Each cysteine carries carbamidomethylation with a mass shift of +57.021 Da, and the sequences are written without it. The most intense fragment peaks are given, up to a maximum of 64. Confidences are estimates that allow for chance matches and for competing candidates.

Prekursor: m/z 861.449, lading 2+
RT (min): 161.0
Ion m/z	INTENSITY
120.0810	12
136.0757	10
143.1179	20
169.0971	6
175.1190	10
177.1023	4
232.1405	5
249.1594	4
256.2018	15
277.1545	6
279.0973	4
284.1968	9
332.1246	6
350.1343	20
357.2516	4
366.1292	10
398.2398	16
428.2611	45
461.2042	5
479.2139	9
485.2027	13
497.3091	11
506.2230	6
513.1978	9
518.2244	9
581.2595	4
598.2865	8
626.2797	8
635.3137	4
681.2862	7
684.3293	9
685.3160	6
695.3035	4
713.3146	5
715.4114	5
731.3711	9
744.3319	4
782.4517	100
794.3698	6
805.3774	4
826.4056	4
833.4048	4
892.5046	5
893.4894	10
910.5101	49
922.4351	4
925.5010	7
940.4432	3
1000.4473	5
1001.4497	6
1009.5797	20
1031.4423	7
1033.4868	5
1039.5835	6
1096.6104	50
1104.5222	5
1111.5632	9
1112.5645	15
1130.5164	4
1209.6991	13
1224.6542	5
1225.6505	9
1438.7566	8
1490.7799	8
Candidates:
1. FSDYLSVQPSGIPVGR | confident
Mods: none
Theoretical neutral mass: 1720.8784 Da
Cleavages seen: 9 of 15
Measured neutral mass: 1720.883 Da
Residues whose order the peaks leave open: F1-D3, P9-I12, P13-V14
Explained peaks:
120.0810 → imm F
136.0757 → imm Y
175.1190 → y1
232.1405 → y2
249.1594 → YL-CO internal
277.1545 → YL internal
279.0973 → DY internal
332.1246 → b3-H2O
350.1343 → b3
366.1292 → SDY internal
428.2611 → y4
479.2139 → SDYL internal
485.2027 → a4
513.1978 → b4
598.2865 → a5
626.2797 → b5
685.3160 → a6
695.3035 → b6-H2O
713.3146 → b6
782.4517 → y8
794.3698 → b7-H2O
892.5046 → y9-H2O
893.4894 → y9-NH3
910.5101 → y9
922.4351 → b8-H2O
940.4432 → b8
1009.5797 → y10
1096.6104 → y11
1209.6991 → y12

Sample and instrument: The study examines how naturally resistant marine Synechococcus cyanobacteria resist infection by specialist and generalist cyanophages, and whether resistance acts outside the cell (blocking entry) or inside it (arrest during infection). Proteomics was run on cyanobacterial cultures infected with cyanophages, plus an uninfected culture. Conditions of this sample: organism: Synechococcus; treatment: cyanophage infection. The digestion used trypsin. Instrument used: Q Exactive. Fragmentation used: HCD.